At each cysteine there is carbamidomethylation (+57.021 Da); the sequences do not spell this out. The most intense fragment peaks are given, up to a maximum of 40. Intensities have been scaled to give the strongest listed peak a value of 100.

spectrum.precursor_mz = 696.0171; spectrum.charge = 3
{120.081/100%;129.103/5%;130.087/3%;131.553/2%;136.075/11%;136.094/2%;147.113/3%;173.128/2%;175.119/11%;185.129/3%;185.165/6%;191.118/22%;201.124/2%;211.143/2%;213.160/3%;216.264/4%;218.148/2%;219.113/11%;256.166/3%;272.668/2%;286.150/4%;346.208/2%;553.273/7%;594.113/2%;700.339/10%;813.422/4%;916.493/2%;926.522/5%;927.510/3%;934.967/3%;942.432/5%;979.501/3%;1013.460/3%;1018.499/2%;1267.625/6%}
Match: FASGNSVRPEDIIFSYQR [high, 90%]
Modified residues: none
Calculated monoisotopic mass: 2085.0280 Da
Error: +0.7 ppm
Explained intensity: 73%
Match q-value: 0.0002
Taxon: Proteus mirabilis
Neutral mass: 2085.029 Da
Stretches of unproven order: F1-A2, S3-R8, P9-D11, S15-Q17
Annotated peaks: 120.081 (imm(F)) | 136.075 (imm(Y)) | 175.119 (y1) | 191.118 (a2) | 219.113 (b2) | 286.150 (y2-NH3) | 553.273 (y4) | 700.339 (y5) | 813.422 (y6) | 926.522 (y7) | 1267.625 (y10)

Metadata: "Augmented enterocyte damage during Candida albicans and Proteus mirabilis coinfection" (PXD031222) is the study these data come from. The study covers Candida albicans and Proteus mirabilis HI4320. The study asks why coinfection of enterocytes with Candida albicans and Proteus mirabilis causes more host cell damage than either microbe alone. For proteomics, P. mirabilis was grown in plain cell culture medium (KBM) or in Candida-conditioned KBM (CCM) for 5 h. Bacterial pellets (proteome) and supernatants (secretome) were analysed to compare hemolysin HpmA abundance. Sample details: strain: HI4320; medium: KBM cell culture medium; treatment: none (unconditioned medium); time: 5 h. Cleaved with trypsin. The peptides were measured on Q Exactive HF.